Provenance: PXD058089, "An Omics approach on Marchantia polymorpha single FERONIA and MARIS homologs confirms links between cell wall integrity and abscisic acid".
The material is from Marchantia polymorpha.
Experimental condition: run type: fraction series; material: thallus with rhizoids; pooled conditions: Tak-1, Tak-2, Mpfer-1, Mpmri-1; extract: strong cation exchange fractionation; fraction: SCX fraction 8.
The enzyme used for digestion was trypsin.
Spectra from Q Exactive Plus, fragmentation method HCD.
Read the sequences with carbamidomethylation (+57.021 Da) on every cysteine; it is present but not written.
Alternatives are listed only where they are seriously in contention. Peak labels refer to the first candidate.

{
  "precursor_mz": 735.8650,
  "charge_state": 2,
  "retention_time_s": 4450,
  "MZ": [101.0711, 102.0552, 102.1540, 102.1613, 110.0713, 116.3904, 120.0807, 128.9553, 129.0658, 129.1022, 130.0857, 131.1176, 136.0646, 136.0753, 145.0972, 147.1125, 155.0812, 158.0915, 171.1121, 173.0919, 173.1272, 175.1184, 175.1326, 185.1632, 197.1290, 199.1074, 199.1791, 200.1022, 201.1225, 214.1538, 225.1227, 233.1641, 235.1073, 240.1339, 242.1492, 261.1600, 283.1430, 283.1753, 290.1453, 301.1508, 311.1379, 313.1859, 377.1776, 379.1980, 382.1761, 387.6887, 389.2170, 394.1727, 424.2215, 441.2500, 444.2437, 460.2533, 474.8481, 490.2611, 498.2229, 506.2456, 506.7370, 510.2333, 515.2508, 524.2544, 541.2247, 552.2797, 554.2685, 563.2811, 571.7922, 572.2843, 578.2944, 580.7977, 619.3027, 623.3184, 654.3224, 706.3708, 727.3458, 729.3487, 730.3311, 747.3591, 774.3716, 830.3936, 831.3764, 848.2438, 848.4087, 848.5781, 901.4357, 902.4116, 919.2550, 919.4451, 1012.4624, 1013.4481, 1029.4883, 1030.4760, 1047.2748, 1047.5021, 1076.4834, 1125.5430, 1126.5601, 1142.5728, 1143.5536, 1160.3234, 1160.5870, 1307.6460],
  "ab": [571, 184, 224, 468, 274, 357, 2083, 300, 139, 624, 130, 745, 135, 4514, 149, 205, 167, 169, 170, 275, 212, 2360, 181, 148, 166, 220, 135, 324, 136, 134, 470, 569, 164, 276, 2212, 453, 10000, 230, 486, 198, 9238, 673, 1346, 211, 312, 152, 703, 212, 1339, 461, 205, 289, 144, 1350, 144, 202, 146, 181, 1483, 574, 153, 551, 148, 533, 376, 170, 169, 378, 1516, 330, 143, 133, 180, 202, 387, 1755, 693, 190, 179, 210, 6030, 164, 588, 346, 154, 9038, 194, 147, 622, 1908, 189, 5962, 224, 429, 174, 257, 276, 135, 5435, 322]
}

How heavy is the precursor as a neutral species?
The expression (m/z − 1.00728) × 2 evaluates to 1469.715 Da.

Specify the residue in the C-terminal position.
Arginine, symbol R.

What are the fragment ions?
175.1184 [y1], 290.1453 [y2], 377.1776 [y3], 490.2611 [y4], 619.3027 [y5], 747.3591 [y6], 848.4087 [y7], 919.4451 [y8], 1047.5021 [y9], 524.2544 [y9^2], 1160.5870 [y10], 580.7977 [y10^2], 1307.6460 [y11], 311.1379 [b2], 424.2215 [b3], 552.2797 [b4], 623.3184 [b5], 158.0915 [y1-NH3], 729.3487 [y6-H2O], 730.3311 [y6-NH3], 830.3936 [y7-H2O], 831.3764 [y7-NH3], 901.4357 [y8-H2O], 902.4116 [y8-NH3], 1029.4883 [y9-H2O], 1030.4760 [y9-NH3], 515.2508 [y9-H2O^2], 1142.5728 [y10-H2O], 1143.5536 [y10-NH3], 571.7922 [y10-H2O^2], 572.2843 [y10-NH3^2], 283.1430 [a2], 727.3458 [precursor-NH3^2], 145.0972 [AT-CO internal], 155.0812 [AT-H2O internal], 173.0919 [AT internal], 173.1272 [LS-CO internal], 200.1022 [QA internal], 201.1225 [LS internal], 214.1538 [LQ-CO internal], 233.1641 [FL-CO internal], 242.1492 [LQ internal], 261.1600 [FL internal], 301.1508 [QAT internal], 313.1859 [LQA internal], 389.2170 [FLQ internal], 460.2533 [FLQA internal], 101.0711 [immonium Q], 102.0552 [immonium E], 120.0807 [immonium F], 136.0753 [immonium Y]

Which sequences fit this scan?
YFLQATQELSDR (confidence 0.99)

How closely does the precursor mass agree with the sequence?
The error is +0.3 ppm, given a calculated m/z of 735.8648.